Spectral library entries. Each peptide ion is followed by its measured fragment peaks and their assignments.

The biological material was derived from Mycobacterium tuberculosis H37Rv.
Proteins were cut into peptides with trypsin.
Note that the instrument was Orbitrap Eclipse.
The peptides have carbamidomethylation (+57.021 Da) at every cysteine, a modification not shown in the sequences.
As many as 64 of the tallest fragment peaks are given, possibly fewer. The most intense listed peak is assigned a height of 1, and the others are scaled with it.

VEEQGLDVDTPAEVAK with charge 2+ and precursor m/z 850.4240
115.086: 0.12
127.086: 0.25
129.102: 0.07 = y1-H2O
133.085: 0.09
136.075: 0.14
144.113: 0.13
147.112: 0.08 = y1
147.664: 0.24
175.118: 0.14
181.655: 0.08
198.122: 0.14
199.132: 0.94
201.122: 0.21 = a2
218.149: 0.09 = y2
226.117: 1.00
226.154: 0.44
229.117: 0.23 = b2
240.097: 0.17
243.181: 0.35
254.148: 0.07
271.175: 0.20
298.141: 0.09 = internal PAE
317.217: 0.09 = y3
325.186: 0.47
341.143: 0.08
341.183: 0.08
349.151: 0.10
358.161: 0.11 = b3
361.217: 0.07
385.215: 0.08
386.202: 0.08
468.244: 0.10 = internal PAEVA
490.263: 0.07
515.330: 0.10
525.227: 0.07 = b5-H2O
559.320: 0.10
614.347: 0.32 = y6
697.368: 0.13
705.873: 0.40
707.828: 0.09
714.885: 0.47
715.390: 0.73 = y7
798.444: 0.18
830.423: 0.27 = y8
900.509: 0.29
916.503: 0.50
929.481: 0.19 = y9
1017.548: 0.16
1044.514: 0.37 = y10
1068.546: 0.09
1073.505: 0.08
1078.562: 0.07
1086.567: 0.07
1088.582: 0.18
1104.581: 0.63
1157.611: 0.07 = y11
1185.625: 0.17
1188.544: 0.12
1203.646: 0.73
1214.617: 0.34 = y12
1325.648: 0.09 = y13-NH3
1331.709: 0.09
1410.743: 0.19
1428.754: 0.57
ID confidence: secure

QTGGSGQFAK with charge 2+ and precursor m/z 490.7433
112.076: 0.08
114.055: 0.14
120.081: 0.13 = immonium F
123.081: 0.06
124.112: 0.49
129.102: 0.13 = y1-H2O
130.086: 0.13 = y1-NH3
133.065: 0.08
136.076: 0.08
140.071: 0.12
141.102: 0.07
143.118: 0.18
147.113: 0.24 = y1
152.107: 0.21
170.117: 1.00
171.113: 0.27
175.119: 0.08
181.659: 0.08
184.109: 0.08
185.092: 0.14
185.165: 0.09
193.097: 0.10
195.076: 0.18
199.108: 0.06
201.123: 0.06 = y2-NH3
213.087: 0.09 = b2-NH3
215.139: 0.07
218.150: 0.11 = y2
227.103: 0.06
242.148: 0.05
244.165: 0.16
263.140: 0.10
268.178: 0.06
280.177: 0.13
296.183: 0.60
298.141: 0.08
315.203: 0.07
336.241: 0.16
352.247: 0.20
365.218: 0.14 = y3
370.701: 0.53
407.250: 0.12
423.201: 0.09
435.259: 0.23
463.315: 0.79
469.242: 0.08
473.245: 0.06
481.739: 0.28 = precursor-H2O²⁺
488.251: 0.06
493.262: 0.09
497.239: 0.13
514.299: 0.16
550.298: 0.15 = y5
598.260: 0.19 = b7-H2O
637.335: 0.10 = y6
643.343: 0.17
694.353: 0.10 = y7
740.395: 0.47
745.330: 0.08 = b8-H2O
751.375: 0.25 = y8
767.318: 0.05
811.431: 0.12
852.413: 0.05
882.470: 0.09
ID confidence: secure

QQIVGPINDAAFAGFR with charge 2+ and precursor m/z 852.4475
110.071: 0.28
120.081: 0.40 = immonium F
129.102: 0.34
136.076: 0.30
157.134: 0.18
175.119: 0.53 = y1
181.654: 0.62
181.674: 0.25
183.150: 0.15
201.124: 0.15
217.133: 0.18
239.115: 0.46 = b2-H2O
240.098: 0.32 = b2-NH3
245.129: 0.29
254.161: 0.53
257.125: 0.40 = b2
261.127: 0.14
261.158: 0.15
284.199: 0.15
300.156: 0.34
325.187: 0.33 = internal PIN
334.141: 0.25
340.192: 0.17
344.201: 0.14
352.198: 0.33 = b3-H2O
353.184: 0.38 = b3-NH3
370.211: 0.19 = b3
573.708: 0.25
589.280: 0.15
668.356: 0.19 = y6
684.920: 0.14
739.393: 0.19 = y7
752.885: 0.43
809.378: 0.15
814.994: 0.16
817.398: 0.16
821.355: 0.43
834.430: 0.49
838.411: 0.15
843.449: 0.33 = precursor-H2O²⁺
843.945: 0.47 = precursor-NH3²⁺
844.435: 0.17
849.409: 0.33
860.413: 0.19
877.442: 0.35
919.413: 0.15
920.425: 0.31
934.427: 0.25
968.465: 0.31 = y9
971.524: 0.19
1001.527: 0.31
1002.518: 0.18
1007.983: 0.37
1064.503: 0.27 = y10-NH3
1122.556: 0.29
1123.535: 0.21
1161.562: 0.49 = y11-NH3
1178.588: 0.37 = y11
1187.542: 0.33
1235.615: 1.00 = y12
1260.629: 0.18
1334.685: 0.51 = y13
1408.689: 0.20
1448.787: 0.18
ID confidence: secure

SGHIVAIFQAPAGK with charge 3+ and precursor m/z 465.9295
110.071: 0.18 = immonium H
120.081: 0.95 = immonium F
127.087: 0.10
129.102: 0.17 = y1-H2O
133.065: 0.13
136.075: 0.12
141.102: 0.11
143.118: 0.62
147.113: 0.14 = y1
165.102: 0.11
169.097: 0.10
173.092: 0.10
175.119: 0.27
183.113: 0.11
185.165: 0.51
187.144: 0.82
200.139: 0.16
201.124: 0.73
204.134: 0.27 = y2
209.103: 0.13
213.160: 0.13
215.139: 0.10
226.156: 0.11
228.135: 0.10
272.124: 0.12
275.172: 0.12 = y3
276.135: 0.15
282.120: 0.31 = b3
303.214: 0.47
372.225: 0.91 = y4
395.203: 0.28 = b4
412.767: 0.11
425.251: 0.10
443.262: 0.54 = y5
494.272: 0.31 = b5
512.231: 0.10
519.274: 0.25
534.311: 0.11
537.317: 0.15 = a6
554.295: 0.35 = y6-NH3
565.310: 0.94 = b6
571.320: 0.22 = y6
583.266: 0.14
583.844: 0.12
588.289: 0.09
588.796: 0.14
599.375: 0.18
624.315: 0.14
646.377: 0.14
647.369: 0.12
678.395: 0.56 = b7
697.316: 0.12
716.413: 0.33
717.415: 0.80
718.412: 1.00
719.404: 0.16
737.880: 0.18
810.408: 0.14
824.522: 0.23
830.502: 0.13
831.500: 0.22
939.450: 0.18
1038.520: 0.18
1039.523: 0.21
ID confidence: secure